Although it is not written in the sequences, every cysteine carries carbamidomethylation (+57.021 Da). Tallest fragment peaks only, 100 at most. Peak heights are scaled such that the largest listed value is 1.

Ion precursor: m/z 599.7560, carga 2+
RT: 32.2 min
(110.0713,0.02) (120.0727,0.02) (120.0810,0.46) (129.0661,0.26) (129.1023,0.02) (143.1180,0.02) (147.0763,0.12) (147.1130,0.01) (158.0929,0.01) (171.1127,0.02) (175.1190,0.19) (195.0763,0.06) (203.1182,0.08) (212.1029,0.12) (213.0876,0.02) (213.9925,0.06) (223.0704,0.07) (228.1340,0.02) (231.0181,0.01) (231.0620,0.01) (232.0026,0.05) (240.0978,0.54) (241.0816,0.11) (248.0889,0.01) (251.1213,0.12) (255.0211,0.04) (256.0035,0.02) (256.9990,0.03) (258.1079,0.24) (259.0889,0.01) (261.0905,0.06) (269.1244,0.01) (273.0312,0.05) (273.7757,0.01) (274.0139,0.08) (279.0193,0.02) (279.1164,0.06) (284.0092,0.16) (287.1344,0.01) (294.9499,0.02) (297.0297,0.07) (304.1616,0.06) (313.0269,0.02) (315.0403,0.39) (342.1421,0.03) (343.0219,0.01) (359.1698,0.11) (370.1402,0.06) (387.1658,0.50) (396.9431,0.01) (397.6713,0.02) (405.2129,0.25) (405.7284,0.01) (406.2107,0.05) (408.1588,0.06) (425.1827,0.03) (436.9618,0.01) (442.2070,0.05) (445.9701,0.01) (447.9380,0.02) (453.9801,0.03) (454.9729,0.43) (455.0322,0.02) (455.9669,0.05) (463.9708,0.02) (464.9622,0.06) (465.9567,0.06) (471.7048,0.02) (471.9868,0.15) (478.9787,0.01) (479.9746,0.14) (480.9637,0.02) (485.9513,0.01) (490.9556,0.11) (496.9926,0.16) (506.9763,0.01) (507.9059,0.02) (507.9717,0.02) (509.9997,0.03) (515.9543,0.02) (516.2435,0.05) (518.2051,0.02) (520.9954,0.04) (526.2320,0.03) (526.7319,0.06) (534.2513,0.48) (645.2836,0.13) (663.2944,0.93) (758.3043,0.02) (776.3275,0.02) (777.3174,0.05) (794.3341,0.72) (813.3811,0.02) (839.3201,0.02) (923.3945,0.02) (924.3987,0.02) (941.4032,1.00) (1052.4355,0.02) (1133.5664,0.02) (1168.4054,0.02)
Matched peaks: 175.1190 -> y1 +R, 304.1616 -> y2 +E, 405.2129 -> y3 +T, 534.2513 -> y4 +E, 663.2944 -> y5 +E, 794.3341 -> y6 +M, 397.6713 -> y6^2, 941.4032 -> y7 +F, 258.1079 -> b2 +EQ, 158.0929 -> y1-17, 287.1344 -> y2-17, 516.2435 -> y4-18, 645.2836 -> y5-18, 776.3275 -> y6-18, 923.3945 -> y7-18, 1052.4355 -> y8-17, 526.2320 -> y8-18^2, 240.0978 -> b2-18, 241.0816 -> b2-17, 387.1658 -> b3-18, 518.2051 -> b4-18, 251.1213 -> internal FM-28, 261.0905 -> internal ME, 279.1164 -> internal FM, 408.1588 -> internal FME, 120.0810 -> imm F, 924.3987 -> y7-18 13C
ID: EQFMEETER - confident
Monoisotopic mass: 1197.4972 Da | Precursor error: +0.2 ppm | Explained intensity: 61% | Backbone bonds with an ion: 7 of 8 | Protein match: T-complex protein 1 subunit eta (CCT7, Q99832) | Species: Homo sapiens | Stretches of unproven order: E1-Q2

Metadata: The analysed material came from Homo sapiens. Peptide fragmentation: HCD.